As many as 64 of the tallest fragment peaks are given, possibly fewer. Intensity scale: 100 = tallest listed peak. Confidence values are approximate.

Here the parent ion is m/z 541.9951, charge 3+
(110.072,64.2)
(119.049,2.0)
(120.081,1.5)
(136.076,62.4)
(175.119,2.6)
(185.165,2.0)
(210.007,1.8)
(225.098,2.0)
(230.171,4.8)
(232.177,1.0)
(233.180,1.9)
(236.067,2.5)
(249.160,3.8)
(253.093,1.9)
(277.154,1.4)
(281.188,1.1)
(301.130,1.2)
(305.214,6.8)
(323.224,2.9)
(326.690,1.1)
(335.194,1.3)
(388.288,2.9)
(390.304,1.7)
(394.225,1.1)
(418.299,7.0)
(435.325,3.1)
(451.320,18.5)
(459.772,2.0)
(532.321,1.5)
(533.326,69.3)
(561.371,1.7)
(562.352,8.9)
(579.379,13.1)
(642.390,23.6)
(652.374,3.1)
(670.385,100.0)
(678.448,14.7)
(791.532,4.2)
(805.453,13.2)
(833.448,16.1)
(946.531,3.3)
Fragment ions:
ion	m/z
y1 +K(+304.21)	451.320
y2 +Q	579.379
y3 +V	678.448
y4 +I	791.532
b1 +(+304.21)-I	418.299
b2 +D	533.326
b3 +H	670.385
b4 +Y	833.448
b5 +I	946.531
y2-H2O	561.371
y2-NH3	562.352
b3-H2O	652.374
b3-H2O++	326.690
a1	390.304
a3	642.390
a4	805.453
int(DH-CO)	225.098
int(YI-CO)	249.160
int(DH)	253.093
int(YI)	277.154
int(HY)	301.130
immonium H	110.072
immonium Y	136.076
tag ion	305.214
Rank 1: (+304.21)-IDHYIVQK(+304.21)
Confidence: 99%
Modifications: a TMTpro tag on the N-terminus and a TMTpro tag on K8; Theoretical neutral mass: 1622.9641 Da; Mass error: -0.4 ppm; Backbone bonds with an ion: 7 of 7; Species: Homo sapiens; Observed mass: 1622.963 Da

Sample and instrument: Taxon: Homo sapiens. Proteins were proteolysed with trypsin. Analysis was carried out on Q Exactive HF-X. The software merged each recognised isotope cluster into one peak at charge 1.